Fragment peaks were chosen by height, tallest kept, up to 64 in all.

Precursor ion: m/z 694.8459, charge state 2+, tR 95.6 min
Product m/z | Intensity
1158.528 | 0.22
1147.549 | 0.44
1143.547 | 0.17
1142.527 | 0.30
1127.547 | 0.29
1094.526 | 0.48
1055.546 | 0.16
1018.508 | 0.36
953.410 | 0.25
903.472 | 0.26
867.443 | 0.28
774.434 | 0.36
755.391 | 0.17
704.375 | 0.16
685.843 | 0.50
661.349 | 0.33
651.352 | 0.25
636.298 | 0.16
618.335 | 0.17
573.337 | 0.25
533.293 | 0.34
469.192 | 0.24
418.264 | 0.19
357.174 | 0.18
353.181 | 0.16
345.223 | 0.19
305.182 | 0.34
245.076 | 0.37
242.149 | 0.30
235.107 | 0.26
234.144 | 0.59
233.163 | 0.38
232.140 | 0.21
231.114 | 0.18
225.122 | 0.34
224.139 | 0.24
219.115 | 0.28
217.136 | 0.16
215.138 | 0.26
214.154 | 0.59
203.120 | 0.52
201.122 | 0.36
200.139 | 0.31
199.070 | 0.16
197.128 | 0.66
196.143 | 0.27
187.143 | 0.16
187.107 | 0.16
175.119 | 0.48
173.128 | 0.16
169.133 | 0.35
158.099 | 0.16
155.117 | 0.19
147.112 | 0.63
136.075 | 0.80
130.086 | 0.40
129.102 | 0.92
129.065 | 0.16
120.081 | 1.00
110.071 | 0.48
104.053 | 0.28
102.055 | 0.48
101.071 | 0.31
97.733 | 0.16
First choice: QLEDELQDLASK (firm, 99%)
Mods: none
Molecular formula: C58H97N15O24
Precursor mass error: -4.2 ppm
Matched intensity: 42%
Backbone bonds with an ion: 10 of 11
Protein match: Serine/threonine-protein kinase MRCK beta (Cdc42bpb, Q7TT50)
Protein's organism: Mus musculus
Precursor neutral mass: 1387.677 Da
Peak labels: 101.071: a1; 102.055: Imm-E; 129.102: y1-H2O; 130.086: y1-NH3; 147.112: y1; 214.154: a2; 224.139: b2-H2O; 225.122: b2-NH3; 234.144: y2; 242.149: b2; 305.182: y3; 353.181: b3-H2O; 357.174: internal-LQD; 418.264: y4; 469.192: b4-NH3; 533.293: y5; 661.349: y6; 685.843: precursor-H2O++; 774.434: y7; 903.472: y8; 953.410: b8-H2O; 1018.508: y9; 1147.549: y10
Likely co-fragmented peptide: M(+15.99)VSGMYMGELVR, 2+, precursor 694.82. Ions: 175.119: y1; 573.337: y5; 704.375: y6; 867.443: y7; 1142.527: y10

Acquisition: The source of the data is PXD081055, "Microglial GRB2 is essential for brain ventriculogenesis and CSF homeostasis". The sample analysed here came from Mus musculus. Sample details: material: whole brain; genotype: wild type (Grb2 fl/fl control). The protease used was trypsin. MS/MS on Q Exactive Plus, fragmentation by HCD.